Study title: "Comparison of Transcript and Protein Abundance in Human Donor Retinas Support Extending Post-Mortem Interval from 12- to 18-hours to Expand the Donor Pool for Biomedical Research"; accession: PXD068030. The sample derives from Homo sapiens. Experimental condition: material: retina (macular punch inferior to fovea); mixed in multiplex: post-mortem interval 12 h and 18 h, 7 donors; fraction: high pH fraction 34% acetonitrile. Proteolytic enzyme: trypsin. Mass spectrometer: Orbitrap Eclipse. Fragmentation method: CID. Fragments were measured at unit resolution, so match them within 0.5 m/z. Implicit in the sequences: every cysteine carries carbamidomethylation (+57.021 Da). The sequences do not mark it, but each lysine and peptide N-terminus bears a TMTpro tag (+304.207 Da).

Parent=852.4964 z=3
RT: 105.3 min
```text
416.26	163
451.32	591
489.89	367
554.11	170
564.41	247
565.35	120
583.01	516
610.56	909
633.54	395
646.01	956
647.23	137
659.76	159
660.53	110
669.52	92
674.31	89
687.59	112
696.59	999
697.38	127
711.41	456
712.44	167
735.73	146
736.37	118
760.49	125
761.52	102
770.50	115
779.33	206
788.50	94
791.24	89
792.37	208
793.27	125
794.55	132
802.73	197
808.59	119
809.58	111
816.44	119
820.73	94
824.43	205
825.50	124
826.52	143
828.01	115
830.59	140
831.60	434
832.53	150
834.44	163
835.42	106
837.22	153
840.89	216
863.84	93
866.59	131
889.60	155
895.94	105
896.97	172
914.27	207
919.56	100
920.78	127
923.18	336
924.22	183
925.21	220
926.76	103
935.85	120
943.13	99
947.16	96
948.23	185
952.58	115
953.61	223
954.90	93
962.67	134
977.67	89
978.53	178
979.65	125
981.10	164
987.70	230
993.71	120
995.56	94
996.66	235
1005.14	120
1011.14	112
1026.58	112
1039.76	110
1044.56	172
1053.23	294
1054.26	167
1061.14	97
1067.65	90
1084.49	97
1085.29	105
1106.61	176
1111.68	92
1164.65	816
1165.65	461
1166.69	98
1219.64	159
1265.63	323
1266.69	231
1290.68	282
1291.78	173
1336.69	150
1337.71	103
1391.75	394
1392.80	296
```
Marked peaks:
696.59,b11^2
646.01,b10^2
610.56,b9^2
1164.65,y7
451.32,y1
583.01,y7^2
1165.65,y7+i
711.41,y3
831.60,b6
633.54,y8^2
1391.75,b11
489.89,b7^2
923.18,b15^2
1265.63,y8
1392.80,b11+i
1053.23,b17^2
1290.68,b10
564.41,y2
996.66,b16^2
1266.69,y8+i
953.61,y5
824.43,y4
978.53,b7
1106.61,b8
1291.78,b10+i
712.44,y3+i
1219.64,b9
832.53,b6+i
1336.69,y9
866.59,b14^2
979.65,b7+i
760.49,b5
825.50,y4+i
565.35,y2+i
1337.71,y9+i
1067.65,y6
Peptide matches:
1) GGLDLAFQLATPNEIFLK [very strong, 99%]
Calculated monoisotopic mass: 2554.4656 Da
Error: +0.7 ppm
Matched intensity: 59%
Bond coverage: 13 of 17
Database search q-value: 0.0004
Species: Homo sapiens
Measured neutral mass: 2554.467 Da
Residues whose order the peaks leave open: G1-L5